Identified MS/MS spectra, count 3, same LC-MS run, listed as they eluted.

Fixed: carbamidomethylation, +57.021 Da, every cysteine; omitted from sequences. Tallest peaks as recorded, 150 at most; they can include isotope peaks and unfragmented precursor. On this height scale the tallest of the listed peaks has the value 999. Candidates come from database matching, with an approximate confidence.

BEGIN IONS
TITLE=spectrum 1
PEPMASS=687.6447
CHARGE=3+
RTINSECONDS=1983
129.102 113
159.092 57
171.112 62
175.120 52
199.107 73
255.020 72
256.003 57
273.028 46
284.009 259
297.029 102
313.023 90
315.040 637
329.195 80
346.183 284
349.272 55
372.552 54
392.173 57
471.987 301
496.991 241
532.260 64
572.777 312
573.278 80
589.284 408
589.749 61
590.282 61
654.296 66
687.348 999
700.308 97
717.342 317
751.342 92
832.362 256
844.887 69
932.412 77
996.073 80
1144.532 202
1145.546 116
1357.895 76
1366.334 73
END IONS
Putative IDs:
- TPSSWNENPSKDQGWGGGR with an M+1 precursor - 90%
Backbone bonds with an ion: 9 of 18
Order not shown by the fragments: T1-P2, S3-W5, N6-N8, P9-K11
Identified fragments: 175.120 = y1, 346.183 = y4, 532.260 = y5, 589.284 = y6, 717.342 = y7, 832.362 = y8, 572.777 = y11^2, 751.342 = y14^2, 199.107 = b2, 700.308 = y7-17, 171.112 = a2, 159.092 = immonium W, 573.278 = y11^2 isotope, 590.282 = y6 isotope

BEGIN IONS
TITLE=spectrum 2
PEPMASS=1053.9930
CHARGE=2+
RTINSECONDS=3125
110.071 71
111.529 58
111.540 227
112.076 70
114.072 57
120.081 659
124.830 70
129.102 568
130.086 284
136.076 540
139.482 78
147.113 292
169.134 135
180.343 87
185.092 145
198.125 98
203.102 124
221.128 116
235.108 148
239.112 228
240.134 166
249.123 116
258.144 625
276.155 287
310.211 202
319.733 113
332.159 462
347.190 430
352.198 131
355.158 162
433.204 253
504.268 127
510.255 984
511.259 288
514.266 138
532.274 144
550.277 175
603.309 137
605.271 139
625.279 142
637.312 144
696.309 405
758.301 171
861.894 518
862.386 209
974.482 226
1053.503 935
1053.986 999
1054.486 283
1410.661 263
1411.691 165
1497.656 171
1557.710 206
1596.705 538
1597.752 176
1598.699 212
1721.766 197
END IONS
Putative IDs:
- TTFTVAQNERFDADYAEK with an M+1 precursor - 90%
Backbone bonds with an ion: 8 of 17
Order not shown by the fragments: F3-V5, A6-D12
Identified fragments: 147.113 = y1, 276.155 = y2, 347.190 = y3, 510.255 = y4, 625.279 = y5, 696.309 = y6, 203.102 = b2, 550.277 = b5, 1410.661 = b12, 1596.705 = b14, 129.102 = y1-18, 130.086 = y1-17, 258.144 = y2-18, 185.092 = b2-18, 332.159 = b3-18, 433.204 = b4-18, 532.274 = b5-18, 603.309 = b6-18, 221.128 = int TF-28, 235.108 = int YA, 249.123 = int TF, 120.081 = immonium F, 136.076 = immonium Y, 511.259 = y4 isotope

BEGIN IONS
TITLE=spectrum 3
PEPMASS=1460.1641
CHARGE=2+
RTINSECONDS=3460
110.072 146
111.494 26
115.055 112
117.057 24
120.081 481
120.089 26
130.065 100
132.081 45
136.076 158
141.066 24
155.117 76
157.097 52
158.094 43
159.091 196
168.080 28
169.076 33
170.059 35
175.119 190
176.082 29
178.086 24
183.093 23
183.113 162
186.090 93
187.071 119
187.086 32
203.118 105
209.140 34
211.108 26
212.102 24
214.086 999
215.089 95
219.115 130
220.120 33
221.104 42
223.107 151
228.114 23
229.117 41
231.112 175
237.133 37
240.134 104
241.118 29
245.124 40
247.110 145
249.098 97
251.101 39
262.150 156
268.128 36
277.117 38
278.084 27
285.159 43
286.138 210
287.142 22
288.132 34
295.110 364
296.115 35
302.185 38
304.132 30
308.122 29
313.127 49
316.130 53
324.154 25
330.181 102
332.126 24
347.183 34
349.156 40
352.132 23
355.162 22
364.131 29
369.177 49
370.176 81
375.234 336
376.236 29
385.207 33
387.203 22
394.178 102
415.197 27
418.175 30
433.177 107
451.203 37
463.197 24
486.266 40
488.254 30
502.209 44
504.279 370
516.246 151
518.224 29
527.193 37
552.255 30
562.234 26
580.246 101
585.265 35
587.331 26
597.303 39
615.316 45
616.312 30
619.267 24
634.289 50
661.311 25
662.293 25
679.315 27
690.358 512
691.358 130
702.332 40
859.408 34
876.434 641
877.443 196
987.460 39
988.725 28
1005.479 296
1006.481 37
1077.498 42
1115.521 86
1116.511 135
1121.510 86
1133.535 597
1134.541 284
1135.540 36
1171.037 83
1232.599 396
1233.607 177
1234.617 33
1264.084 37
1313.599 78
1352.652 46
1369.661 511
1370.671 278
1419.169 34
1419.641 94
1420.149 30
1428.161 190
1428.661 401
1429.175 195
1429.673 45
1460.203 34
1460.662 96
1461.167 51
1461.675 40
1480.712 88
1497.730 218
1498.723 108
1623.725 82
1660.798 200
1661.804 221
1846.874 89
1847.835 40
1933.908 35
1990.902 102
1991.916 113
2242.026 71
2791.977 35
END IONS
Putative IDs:
- FM[+15.9949]VGEVSYGSWYQHVQEWWELSR - 99%
Backbone bonds with an ion: 21 of 22
Order not shown by the fragments: F1-M2
Identified fragments: 175.119 = y1, 262.150 = y2, 375.234 = y3, 504.279 = y4, 690.358 = y5, 876.434 = y6, 1005.479 = y7, 1133.535 = y8, 1232.599 = y9, 1369.661 = y10, 1497.730 = y11, 1660.798 = y12, 1846.874 = y13, 1933.908 = y14, 1990.902 = y15, 1077.498 = y16^2, 295.110 = b2, 394.178 = b3, 451.203 = b4, 580.246 = b5, 679.315 = b6, 158.094 = y1-17, 245.124 = y2-17, 486.266 = y4-18, 859.408 = y6-17, 987.460 = y7-18, 1115.521 = y8-18, 1116.511 = y8-17, 1352.652 = y10-17, 1480.712 = y11-17, 231.112 = b2-64, 330.181 = b3-64, 387.203 = b4-64, 516.246 = b5-64, 562.234 = b5-18, 615.316 = b6-64, 661.311 = b6-18, 1623.725 = b14-64, 1428.161 = parent-64^2, 157.097 = int VG, 187.071 = int GE, 209.140 = int HV-28, 211.108 = int EV-18, 219.115 = int M[+15.9949]V-28, 223.107 = int SY-28, 229.117 = int EV, 237.133 = int HV, 247.110 = int M[+15.9949]V, 251.101 = int SY, 268.128 = int VGE-18, 286.138 = int VGE, 288.132 = int EW-28, 304.132 = int M[+15.9949]VG, 308.122 = int SYG, 316.130 = int EW, 385.207 = int VGEV, 433.177 = int M[+15.9949]VGE, 502.209 = int EWW, 110.072 = immonium H, 120.081 = immonium F, 136.076 = immonium Y, 159.091 = immonium W, 220.120 = int M[+15.9949]V-28 isotope, 287.142 = int VGE isotope, 296.115 = b2 isotope, 376.236 = y3 isotope, 691.358 = y5 isotope, 877.443 = y6 isotope, 1006.481 = y7 isotope, 1134.541 = y8 isotope, 1135.540 = y8 2nd isotope, 1233.607 = y9 isotope, 1234.617 = y9 2nd isotope, 1370.671 = y10 isotope, 1428.661 = parent-64^2 isotope, 1498.723 = y11 isotope, 1661.804 = y12 isotope, 1991.916 = y15 isotope

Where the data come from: The sample was prepared from Homo sapiens. The proteins were cleaved with trypsin. Fragmentation mode: HCD.